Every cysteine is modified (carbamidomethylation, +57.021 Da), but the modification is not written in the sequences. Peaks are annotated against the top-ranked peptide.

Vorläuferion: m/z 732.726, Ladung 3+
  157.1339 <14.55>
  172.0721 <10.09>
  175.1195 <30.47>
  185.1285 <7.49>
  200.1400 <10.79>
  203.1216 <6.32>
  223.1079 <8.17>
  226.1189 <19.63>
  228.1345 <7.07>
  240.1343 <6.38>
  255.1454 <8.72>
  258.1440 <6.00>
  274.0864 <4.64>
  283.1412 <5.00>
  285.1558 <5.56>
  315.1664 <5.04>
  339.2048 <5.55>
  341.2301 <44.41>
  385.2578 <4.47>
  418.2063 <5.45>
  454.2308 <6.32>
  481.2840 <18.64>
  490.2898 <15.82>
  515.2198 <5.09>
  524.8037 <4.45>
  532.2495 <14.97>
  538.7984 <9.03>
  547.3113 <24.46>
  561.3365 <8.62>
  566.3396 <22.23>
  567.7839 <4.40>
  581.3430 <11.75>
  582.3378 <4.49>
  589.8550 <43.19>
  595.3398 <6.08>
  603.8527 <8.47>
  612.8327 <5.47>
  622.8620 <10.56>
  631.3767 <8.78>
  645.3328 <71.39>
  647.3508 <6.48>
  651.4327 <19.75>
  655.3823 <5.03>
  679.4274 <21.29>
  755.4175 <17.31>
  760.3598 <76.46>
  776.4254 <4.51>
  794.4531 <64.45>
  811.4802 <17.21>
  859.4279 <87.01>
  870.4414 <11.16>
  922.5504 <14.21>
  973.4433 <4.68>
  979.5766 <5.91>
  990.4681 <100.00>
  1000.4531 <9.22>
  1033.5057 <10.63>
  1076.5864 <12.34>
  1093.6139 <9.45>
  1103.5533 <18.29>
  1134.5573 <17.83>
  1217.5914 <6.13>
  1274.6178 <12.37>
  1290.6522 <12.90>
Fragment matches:
mz,ion
157.1339,a2
172.0721,int GN
175.1195,y1
185.1285,b2
200.1400,int NI-CO
226.1189,int PQ
228.1345,int NI
285.1558,int GNI
339.2048,int PQI
341.2301,b3
418.2063,y3
454.2308,int PQID
481.2840,b9-H2O 2+
490.2898,b9 2+
515.2198,y4-NH3
532.2495,y4
538.7984,b10-NH3 2+
547.3113,b10 2+
566.3396,b5
595.3398,b11-NH3 2+
603.8527,b11 2+
645.3328,y5
651.4327,a6
679.4274,b6
760.3598,y6
776.4254,b14 2+
794.4531,b7
859.4279,y7
922.5504,b8
973.4433,y8-NH3
979.5766,b9
990.4681,y8
1076.5864,b10-NH3
1093.6139,b10
1103.5533,y9
1217.5914,y10
1274.6178,y11
Peptide: ALRPQIDKGNIMVDLNNER
ID confidence: confident
Elemental formula: C92H158N30O30S | Calculated monoisotopic mass: 2195.1481 Da | Source protein: Putative Outer membrane protein, OmpA/MotB family (NITMOv2_0198, A0A0K2G6R5) | Order not fixed by the main ion series: A1-L2, P4-Q5, N17-E18

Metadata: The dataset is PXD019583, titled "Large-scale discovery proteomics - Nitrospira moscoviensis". The sample was sourced from Nitrospira moscoviensis. The sample: strain: M-1; genome: NZ_CP011801.1; material: cells; medium: NOB mineral salts medium with nitrite; setting: membrane bioreactor, steady state; extract: membrane protein fraction (DDM solubilised). The enzyme used for digestion was trypsin. Note that the instrument was Q Exactive.